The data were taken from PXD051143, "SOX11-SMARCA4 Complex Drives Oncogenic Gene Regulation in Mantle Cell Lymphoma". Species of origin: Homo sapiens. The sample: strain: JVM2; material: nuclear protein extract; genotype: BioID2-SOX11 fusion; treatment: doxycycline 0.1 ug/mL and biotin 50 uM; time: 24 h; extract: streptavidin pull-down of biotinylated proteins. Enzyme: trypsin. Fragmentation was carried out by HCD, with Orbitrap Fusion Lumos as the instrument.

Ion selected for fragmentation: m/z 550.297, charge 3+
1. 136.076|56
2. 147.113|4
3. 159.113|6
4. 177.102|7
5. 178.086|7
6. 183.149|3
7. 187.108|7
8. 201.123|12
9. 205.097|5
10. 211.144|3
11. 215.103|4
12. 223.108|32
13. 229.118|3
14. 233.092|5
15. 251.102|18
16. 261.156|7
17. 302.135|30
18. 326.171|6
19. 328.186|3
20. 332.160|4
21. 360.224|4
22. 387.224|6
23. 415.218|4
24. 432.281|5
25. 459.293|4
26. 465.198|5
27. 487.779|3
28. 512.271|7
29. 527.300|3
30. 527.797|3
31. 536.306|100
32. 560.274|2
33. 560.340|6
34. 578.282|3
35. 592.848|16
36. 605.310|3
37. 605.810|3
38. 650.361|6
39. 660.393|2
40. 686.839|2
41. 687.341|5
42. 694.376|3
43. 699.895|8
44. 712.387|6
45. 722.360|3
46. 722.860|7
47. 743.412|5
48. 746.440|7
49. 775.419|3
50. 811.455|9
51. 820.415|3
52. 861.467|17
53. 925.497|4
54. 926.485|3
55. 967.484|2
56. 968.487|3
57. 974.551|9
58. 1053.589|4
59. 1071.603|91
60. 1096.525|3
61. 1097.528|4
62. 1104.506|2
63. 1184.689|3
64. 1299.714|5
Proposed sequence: YSVDIPLDK(cm)TVVNK
How sure: moderate, 75%
Next best: another sequence or form - very weak, 25%
Measured neutral mass: 1647.869 Da
Peaks accounted for:
ion	m/z
Imm-Y	136.08
y(1)	147.11
int SV-CO	159.11
int IP-CO	183.15
int SV	187.11
int TV	201.12
int IP	211.14
int VD	215.10
a(2)	223.11
int DI	229.12
b(2)-H2O	233.09
b(2)	251.10
y(2)	261.16
int DK(cm)	302.14
int DIP	326.17
int VDI	328.19
b(3)-H2O	332.16
y(3)	360.22
int K(cm)TV	387.22
int LDK(cm)	415.22
y(4)	459.29
b(4)	465.20
y(8)++	487.78
int PLDK(cm)	512.27
y(9)-H2O++	527.30
y(9)-NH3++	527.80
y(9)++	536.31
b(5)-H2O	560.27
y(5)	560.34
b(5)	578.28
y(10)++	592.85
y(11)++	650.36
y(12)++	699.90
int PLDK(cm)TV	712.39
y(13)++	743.41
y(6)	746.44
y(7)	861.47
y(8)	974.55
y(9)-H2O	1053.59
y(9)	1071.60
y(10)	1184.69
y(11)	1299.71